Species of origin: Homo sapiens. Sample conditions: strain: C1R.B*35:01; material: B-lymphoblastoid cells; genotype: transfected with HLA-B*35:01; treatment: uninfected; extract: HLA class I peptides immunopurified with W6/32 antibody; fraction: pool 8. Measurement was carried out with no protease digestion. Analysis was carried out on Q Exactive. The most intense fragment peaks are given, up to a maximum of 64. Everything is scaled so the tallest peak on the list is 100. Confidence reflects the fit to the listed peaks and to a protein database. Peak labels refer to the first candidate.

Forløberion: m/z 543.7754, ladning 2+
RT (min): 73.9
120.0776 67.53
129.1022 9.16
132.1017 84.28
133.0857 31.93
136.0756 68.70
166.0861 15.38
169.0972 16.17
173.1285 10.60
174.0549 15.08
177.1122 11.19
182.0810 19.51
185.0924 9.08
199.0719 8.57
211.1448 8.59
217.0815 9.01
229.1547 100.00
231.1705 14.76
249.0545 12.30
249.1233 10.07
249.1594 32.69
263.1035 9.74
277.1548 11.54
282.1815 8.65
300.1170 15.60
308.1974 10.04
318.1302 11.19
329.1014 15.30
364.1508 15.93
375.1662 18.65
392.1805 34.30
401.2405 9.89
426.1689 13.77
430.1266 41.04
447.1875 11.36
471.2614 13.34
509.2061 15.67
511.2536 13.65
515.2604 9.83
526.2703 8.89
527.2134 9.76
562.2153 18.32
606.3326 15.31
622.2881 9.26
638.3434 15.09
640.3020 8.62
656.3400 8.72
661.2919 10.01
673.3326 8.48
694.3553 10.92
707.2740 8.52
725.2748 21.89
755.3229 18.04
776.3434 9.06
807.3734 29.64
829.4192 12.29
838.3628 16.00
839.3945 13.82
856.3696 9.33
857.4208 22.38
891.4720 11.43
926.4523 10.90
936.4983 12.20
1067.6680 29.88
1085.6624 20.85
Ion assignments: 132.1017 y1+, 231.1705 y2+, 277.1548 b2+, 392.1805 b3+, 640.3020 b5+, 755.3229 b6+, 856.3696 b7+, 622.2881 b5-H2O+, 838.3628 b7-H2O+, 249.1594 a2+, 300.1170 int TDT-H2O, 318.1302 int TDT, 364.1508 int DFT, 426.1689 int YDF, 527.2134 int YDFT, 136.0756 immonium Y
Proposed peptide: IYDFTDTVI (confidence 0.99)
Modifications: none
Elemental formula: C51H75N9O17
Monoisotopic mass: 1085.5281 Da
Error: +7.5 ppm
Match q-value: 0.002
Organism: Homo sapiens
Stretches of unproven order: I1-Y2, F4-T5